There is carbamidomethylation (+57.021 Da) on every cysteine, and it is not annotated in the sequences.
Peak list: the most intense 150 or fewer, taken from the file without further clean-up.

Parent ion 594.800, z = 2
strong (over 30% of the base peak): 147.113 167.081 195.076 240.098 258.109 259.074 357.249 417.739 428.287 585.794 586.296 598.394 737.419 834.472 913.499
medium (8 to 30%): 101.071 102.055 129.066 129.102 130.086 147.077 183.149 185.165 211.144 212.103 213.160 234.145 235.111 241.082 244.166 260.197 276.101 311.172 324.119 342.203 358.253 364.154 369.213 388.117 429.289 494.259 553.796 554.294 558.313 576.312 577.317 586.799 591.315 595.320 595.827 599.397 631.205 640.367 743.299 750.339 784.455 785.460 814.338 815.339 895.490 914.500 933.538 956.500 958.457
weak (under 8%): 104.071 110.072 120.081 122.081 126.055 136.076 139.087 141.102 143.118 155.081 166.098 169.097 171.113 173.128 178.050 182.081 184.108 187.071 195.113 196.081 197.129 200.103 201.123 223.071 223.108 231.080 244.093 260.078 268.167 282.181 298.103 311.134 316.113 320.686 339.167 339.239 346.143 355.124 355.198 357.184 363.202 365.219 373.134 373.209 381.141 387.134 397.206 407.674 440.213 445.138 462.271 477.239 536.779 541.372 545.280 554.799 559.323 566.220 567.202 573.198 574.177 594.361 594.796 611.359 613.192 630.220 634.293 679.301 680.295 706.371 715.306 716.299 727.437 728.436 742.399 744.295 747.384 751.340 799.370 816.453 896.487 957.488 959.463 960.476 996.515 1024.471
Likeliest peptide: QM(+15.99)EGEGIAPIK (secure)
Modified residues: oxidation on M2 | Elemental formula: C50H85N13O18S | Theoretical neutral mass: 1187.5856 Da | Matched intensity: 42% | Backbone bonds with an ion: 9 of 10 | Taxon: Homo sapiens
Ion assignments:
a1	101.071
imm(E)	102.055
y1-H2O	129.102
y1-NH3	130.086
y1	147.113
b2-CH4SO	212.103
internal-GEG	244.093
b2-NH3	259.074
b2-NH3 M+1	260.078
y2	260.197
b2	276.101
internal-IAP	282.181
internal-EGE-H2O	298.103
internal-EGE	316.113
y3-H2O	339.239
y3	357.249
y3 M+1	358.253
internal-EGEG	373.134
b3-H2O	387.134
b3-NH3	388.117
y4	428.287
y4 M+1	429.289
b4-NH3	445.138
y5	541.372
b5-H2O	573.198
b5-NH3	574.177
precursor-H2O²⁺	585.794
precursor-H2O²⁺ M+1	586.296
precursor-H2O²⁺ M+2	586.799
precursor²⁺	594.796
y6	598.394
y6 M+1	599.397
b6-H2O	630.220
b6-NH3	631.205
y7	727.437
y7 M+1	728.436
b7-H2O	743.299
y8	784.455
y8 M+1	785.460
b8-H2O	814.338
b8-H2O M+1	815.339
y9-H2O	895.490
y9-H2O M+1	896.487
y9	913.499
y9 M+1	914.500
b10-H2O	1024.471

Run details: Sample from Homo sapiens. Sample conditions: method: Q Exactive, LC-MS/MS. Cleavage enzyme: trypsin. The fragmentation method was HCD.